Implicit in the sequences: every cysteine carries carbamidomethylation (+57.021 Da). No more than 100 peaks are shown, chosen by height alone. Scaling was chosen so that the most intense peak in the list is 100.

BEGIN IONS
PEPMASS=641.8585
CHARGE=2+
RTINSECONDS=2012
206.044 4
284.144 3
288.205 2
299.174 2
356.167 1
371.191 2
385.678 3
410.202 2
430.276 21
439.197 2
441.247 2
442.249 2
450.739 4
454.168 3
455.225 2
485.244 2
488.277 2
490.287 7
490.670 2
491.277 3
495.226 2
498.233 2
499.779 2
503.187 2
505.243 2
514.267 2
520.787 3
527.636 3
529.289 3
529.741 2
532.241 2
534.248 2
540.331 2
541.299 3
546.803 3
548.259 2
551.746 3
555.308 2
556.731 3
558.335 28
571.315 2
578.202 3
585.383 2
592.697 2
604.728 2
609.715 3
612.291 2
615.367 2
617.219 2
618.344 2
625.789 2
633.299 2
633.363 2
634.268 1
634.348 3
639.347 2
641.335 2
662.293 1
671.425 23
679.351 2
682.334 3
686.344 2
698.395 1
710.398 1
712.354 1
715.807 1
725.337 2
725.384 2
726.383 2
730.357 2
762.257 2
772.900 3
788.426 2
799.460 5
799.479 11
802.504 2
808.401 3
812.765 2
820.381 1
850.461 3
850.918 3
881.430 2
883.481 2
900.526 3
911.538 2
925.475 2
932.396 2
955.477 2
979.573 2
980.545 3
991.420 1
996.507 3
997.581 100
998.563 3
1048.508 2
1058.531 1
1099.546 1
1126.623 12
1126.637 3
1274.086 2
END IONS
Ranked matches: {"GVEPTQIQAALR": 0.99}
PTMs: none; Chemical formula: C55H95N17O18; Matched intensity: 55%; Bonds covered: 8 of 11; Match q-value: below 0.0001; From protein: Alkyl hydroperoxide reductase AhpD (ahpD, B8GVX4); Location: 147-158; Neutral mass: 1281.702 Da
Matched peaks:
997.58,y9
558.34,y5
671.43,y6
430.28,y4
1126.62,y10
799.48,y7
490.29,y9-H2O++
900.53,y8
980.55,y9-NH3
442.25,y8-NH3++
612.29,b6
441.25,QIQA internal
639.35,PTQIQA internal
979.57,y9-H2O
288.21,y2
725.38,b7
555.31,y10-NH3++

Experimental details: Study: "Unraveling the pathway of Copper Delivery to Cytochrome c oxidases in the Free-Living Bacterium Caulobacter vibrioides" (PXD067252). Material from Caulobacter vibrioides NA1000 was analysed. Conditions of this sample: strain: NA1000; material: whole cells. Digestion was done with trypsin. Spectrometer: timsTOF Pro.